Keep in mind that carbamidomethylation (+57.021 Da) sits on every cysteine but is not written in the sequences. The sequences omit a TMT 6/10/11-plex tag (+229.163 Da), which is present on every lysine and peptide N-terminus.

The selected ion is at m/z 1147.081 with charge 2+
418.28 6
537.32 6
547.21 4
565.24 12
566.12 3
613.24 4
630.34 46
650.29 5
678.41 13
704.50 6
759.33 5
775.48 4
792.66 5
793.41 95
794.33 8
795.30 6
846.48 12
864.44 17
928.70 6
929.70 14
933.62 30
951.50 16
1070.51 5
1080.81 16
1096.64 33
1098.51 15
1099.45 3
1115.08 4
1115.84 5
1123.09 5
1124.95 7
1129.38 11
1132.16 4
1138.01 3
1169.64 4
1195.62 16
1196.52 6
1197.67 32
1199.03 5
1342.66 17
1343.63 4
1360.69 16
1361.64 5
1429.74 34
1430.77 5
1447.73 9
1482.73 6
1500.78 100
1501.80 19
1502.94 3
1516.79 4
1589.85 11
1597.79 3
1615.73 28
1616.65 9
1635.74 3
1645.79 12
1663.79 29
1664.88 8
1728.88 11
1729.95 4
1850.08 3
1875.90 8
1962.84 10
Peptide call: TSFLDASFVYSSEPSLASR, 0.99
Elemental formula: C100[13C]4H158N23[15N]O34; Explained intensity: 89%; Backbone bonds with an ion: 13 of 18; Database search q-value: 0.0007; Protein match: Lactoperoxidase (LPO, P22079); Protein positions: 301-319; Organism: Homo sapiens; Peptide ends: one end was not made by the enzyme
Peaks accounted for:
418.28 6 b(2)
537.32 6 a(3)
547.21 4 b(3)-H2O
565.24 12 b(3)
566.12 3 b(3)+i
613.24 4 y(6)-NH3
630.34 46 y(6)
650.29 5 a(4)
678.41 13 b(4)
704.50 6 n/a
759.33 5 y(7)
775.48 4 b(5)-H2O
792.66 5 n/a
793.41 95 b(5)
794.33 8 b(5)+i
795.30 6 n/a
846.48 12 y(8) or b(6)-H2O
864.44 17 b(6)
928.70 6 n/a
929.70 14 y(17)-H2O²⁺
933.62 30 b(7)-H2O or y(9)
951.50 16 b(7)
1070.51 5 a(8)
1080.81 16 n/a
1096.64 33 y(10)
1098.51 15 b(8)
1099.45 3 b(8)+i
1115.08 4 n/a
1115.84 5 n/a
1123.09 5 n/a
1124.95 7 n/a
1129.38 11 n/a
1132.16 4 n/a
1138.01 3 precursor-H2O²⁺
1169.64 4 a(9)
1195.62 16 y(11)
1196.52 6 y(11)+i
1197.67 32 b(9)
1199.03 5 n/a
1342.66 17 y(12)
1343.63 4 y(12)+i
1360.69 16 b(10)
1361.64 5 b(10)+i
1429.74 34 y(13)
1430.77 5 y(13)+i
1447.73 9 b(11)
1482.73 6 y(14)-H2O
1500.78 100 y(14)
1501.80 19 y(14)+i
1502.94 3 n/a
1516.79 4 b(12)-H2O
1589.85 11 n/a
1597.79 3 y(15)-H2O
1615.73 28 y(15)
1616.65 9 y(15)+i
1635.74 3 a(13)
1645.79 12 b(13)-H2O
1663.79 29 b(13)
1664.88 8 b(13)+i
1728.88 11 y(16)
1729.95 4 y(16)+i
1850.08 3 n/a
1875.90 8 y(17)
1962.84 10 y(18)

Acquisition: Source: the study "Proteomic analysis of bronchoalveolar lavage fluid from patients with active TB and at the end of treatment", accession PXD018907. Sample origin: Homo sapiens. The sample: material: bronchoalveolar lavage fluid supernatant; mixed groups: active TB pretreatment and end of treatment in one TMT set; extract: albumin and IgG depleted, C18 StageTip fractionated peptides; fraction: fraction 6. Digested with trypsin. Fragmentation by CID; spectra measured on Orbitrap Fusion Lumos. Expect fragment mass errors of up to 0.5 m/z.